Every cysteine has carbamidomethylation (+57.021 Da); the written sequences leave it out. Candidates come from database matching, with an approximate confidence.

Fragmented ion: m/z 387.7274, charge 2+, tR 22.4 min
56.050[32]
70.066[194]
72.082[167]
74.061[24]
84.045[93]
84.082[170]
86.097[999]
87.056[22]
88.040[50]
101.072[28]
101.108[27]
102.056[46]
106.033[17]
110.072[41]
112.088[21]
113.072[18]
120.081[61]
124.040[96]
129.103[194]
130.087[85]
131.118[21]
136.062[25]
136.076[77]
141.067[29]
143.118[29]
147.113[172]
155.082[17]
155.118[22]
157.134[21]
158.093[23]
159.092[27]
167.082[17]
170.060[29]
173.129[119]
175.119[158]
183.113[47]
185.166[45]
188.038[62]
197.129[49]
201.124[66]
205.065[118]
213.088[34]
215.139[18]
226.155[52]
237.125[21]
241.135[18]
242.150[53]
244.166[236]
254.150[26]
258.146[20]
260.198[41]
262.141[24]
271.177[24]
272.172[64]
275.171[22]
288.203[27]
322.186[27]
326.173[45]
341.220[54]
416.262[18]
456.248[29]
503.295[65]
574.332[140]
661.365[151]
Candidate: LSASQIR
Probability correct: 99%
Modified residues: none; Theoretical neutral mass: 773.4396 Da; Intensity explained: 48%; Backbone bonds with an ion: 6 of 6; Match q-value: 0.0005; Taxon: Homo sapiens; Precursor neutral mass: 773.440 Da; Order not shown by the fragments: none
Peaks accounted for: 86.097 is L/I immonium, 244.166 is a3, 175.119 is y1, 661.365 is y6, 574.332 is y5, 173.129 is a2, 84.045 is Q-NH3 immonium, 201.124 is b2, 503.295 is y4, 242.150 is int. QI, 183.113 is b2-H2O, 101.072 is Q immonium, 288.203 is y2, 254.150 is b3-H2O, 271.177 is y2-NH3, 158.093 is y1-NH3, 112.088 is R-NH3 immonium, 416.262 is y3

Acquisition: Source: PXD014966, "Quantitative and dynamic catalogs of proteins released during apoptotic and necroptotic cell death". Species of origin: Homo sapiens. Experimental condition: treatment: vehicle (DMSO); time: 7 h; method: label-free. Enzymatic digestion was performed using trypsin. Note that fragmentation was by HCD.